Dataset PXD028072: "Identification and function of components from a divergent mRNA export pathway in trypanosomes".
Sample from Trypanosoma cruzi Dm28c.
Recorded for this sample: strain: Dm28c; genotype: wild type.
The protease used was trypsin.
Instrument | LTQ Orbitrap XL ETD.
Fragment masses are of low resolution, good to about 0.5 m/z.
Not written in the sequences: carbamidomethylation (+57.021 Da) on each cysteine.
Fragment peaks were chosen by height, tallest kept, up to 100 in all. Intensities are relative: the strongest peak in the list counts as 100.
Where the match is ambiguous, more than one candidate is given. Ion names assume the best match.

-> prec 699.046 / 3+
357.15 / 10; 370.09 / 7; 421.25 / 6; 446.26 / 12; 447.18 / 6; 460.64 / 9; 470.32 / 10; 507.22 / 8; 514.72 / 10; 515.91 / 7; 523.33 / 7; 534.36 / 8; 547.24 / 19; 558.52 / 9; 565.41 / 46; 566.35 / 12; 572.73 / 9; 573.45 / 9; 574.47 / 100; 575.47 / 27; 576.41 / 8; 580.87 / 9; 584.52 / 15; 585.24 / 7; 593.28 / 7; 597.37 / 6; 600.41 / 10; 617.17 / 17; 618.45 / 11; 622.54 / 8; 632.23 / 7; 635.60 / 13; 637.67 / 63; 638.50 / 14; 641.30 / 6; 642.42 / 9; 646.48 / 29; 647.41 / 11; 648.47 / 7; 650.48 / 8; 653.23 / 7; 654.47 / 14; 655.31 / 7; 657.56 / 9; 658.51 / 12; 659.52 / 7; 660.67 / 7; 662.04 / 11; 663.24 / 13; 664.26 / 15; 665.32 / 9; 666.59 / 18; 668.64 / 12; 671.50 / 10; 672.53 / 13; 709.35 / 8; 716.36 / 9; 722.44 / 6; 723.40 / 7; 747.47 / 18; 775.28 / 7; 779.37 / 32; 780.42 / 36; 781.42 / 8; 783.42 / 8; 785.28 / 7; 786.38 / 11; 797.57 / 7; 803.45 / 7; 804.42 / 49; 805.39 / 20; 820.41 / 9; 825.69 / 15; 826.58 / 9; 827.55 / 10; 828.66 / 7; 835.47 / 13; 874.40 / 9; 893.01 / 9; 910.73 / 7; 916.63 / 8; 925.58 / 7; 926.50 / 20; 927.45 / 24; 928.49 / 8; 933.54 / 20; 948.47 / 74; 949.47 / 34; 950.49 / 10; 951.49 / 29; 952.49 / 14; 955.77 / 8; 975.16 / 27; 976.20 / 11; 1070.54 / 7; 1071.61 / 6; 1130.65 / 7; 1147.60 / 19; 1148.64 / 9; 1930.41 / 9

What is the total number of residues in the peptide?
20 residues in total.

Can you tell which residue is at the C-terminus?
It is lysine (K).

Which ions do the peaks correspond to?
574.47 = y11^2 | 948.47 = b9 or y18^2 | 637.67 = b12-18^2 or b12-17^2 | 804.42 = y8 | 565.41 = y11-18^2 | 646.48 = b12^2 or y6 | 951.49 = y9 | 975.16 = b19^2 or y19-18^2 | 805.39 = y8 13C | 933.54 = y9-18 | 547.24 = y5 | 1147.60 = y11 | 747.47 = y7 | 825.69 = b16^2 | 952.49 = y9 13C | 835.47 = b8 | 446.26 = y4 | 786.38 = y8-18 | 514.72 = b10-17^2 or b10-18^2 | 1148.64 = y11 13C | 572.73 = b11^2 | 716.36 = y14^2 or b14-18^2 | 916.63 = b18-18^2 | 650.48 = y13-18^2 | 370.09 = b4-18 | 523.33 = b10^2 | 1130.65 = y11-17 | 797.57 = y15^2 | 925.58 = b18^2

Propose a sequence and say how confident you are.
1. KAGMNYLGLPVFGTVTEAVK (prob. 0.99)